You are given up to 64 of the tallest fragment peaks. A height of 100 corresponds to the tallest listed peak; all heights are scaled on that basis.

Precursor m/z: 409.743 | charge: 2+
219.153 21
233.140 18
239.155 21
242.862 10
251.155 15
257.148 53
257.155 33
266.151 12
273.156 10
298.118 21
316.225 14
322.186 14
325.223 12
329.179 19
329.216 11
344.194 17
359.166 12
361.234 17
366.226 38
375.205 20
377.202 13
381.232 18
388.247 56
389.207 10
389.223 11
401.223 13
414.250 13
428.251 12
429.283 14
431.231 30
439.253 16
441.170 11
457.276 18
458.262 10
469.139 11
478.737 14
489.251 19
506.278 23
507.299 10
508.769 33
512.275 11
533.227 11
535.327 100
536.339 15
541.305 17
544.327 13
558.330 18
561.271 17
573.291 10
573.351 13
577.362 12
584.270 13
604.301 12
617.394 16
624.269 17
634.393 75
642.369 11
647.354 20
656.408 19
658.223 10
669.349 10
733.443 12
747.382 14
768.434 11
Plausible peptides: {"SPVFLQK": "95%"}
Modifications: none | Bond coverage: 4 of 6 | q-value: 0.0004 | From protein: Orotate phosphoribosyltransferase (pyrE, Q57E89) | Position in protein: 29-35 | Organism: Brucella abortus | Observed mass: 817.471 Da
What each peak is:
219.153 21 unknown
233.140 18 unknown
239.155 21 unknown
242.862 10 unknown
251.155 15 unknown
257.148 53 unknown
257.155 33 unknown
266.151 12 b3-H2O
273.156 10 unknown
298.118 21 unknown
316.225 14 unknown
322.186 14 unknown
325.223 12 unknown
329.179 19 unknown
329.216 11 unknown
344.194 17 int(PVF)
359.166 12 unknown
361.234 17 unknown
366.226 38 y6++
375.205 20 unknown
377.202 13 unknown
381.232 18 unknown
388.247 56 unknown
389.207 10 unknown
389.223 11 unknown
401.223 13 parent-NH3++
414.250 13 unknown
428.251 12 unknown
429.283 14 unknown
431.231 30 b4
439.253 16 unknown
441.170 11 unknown
457.276 18 unknown
458.262 10 unknown
469.139 11 unknown
478.737 14 unknown
489.251 19 unknown
506.278 23 unknown
507.299 10 unknown
508.769 33 unknown
512.275 11 unknown
533.227 11 unknown
535.327 100 y4
536.339 15 unknown
541.305 17 unknown
544.327 13 unknown
558.330 18 unknown
561.271 17 unknown
573.291 10 unknown
573.351 13 unknown
577.362 12 unknown
584.270 13 unknown
604.301 12 unknown
617.394 16 unknown
624.269 17 unknown
634.393 75 y5
642.369 11 unknown
647.354 20 unknown
656.408 19 unknown
658.223 10 unknown
669.349 10 unknown
733.443 12 unknown
747.382 14 unknown
768.434 11 unknown

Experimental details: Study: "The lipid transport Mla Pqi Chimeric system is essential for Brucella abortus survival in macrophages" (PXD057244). The sample analysed here came from Brucella abortus. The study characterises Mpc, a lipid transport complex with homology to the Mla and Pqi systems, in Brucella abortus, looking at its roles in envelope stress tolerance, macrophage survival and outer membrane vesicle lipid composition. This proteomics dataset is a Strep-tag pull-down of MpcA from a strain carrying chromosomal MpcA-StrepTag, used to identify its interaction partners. Conditions of this sample: material: cell lysate; extract: Strep-tag affinity pull-down of MpcA (MagStrep XT beads). Digestion of the proteins employed trypsin. MS/MS acquired on timsTOF Pro.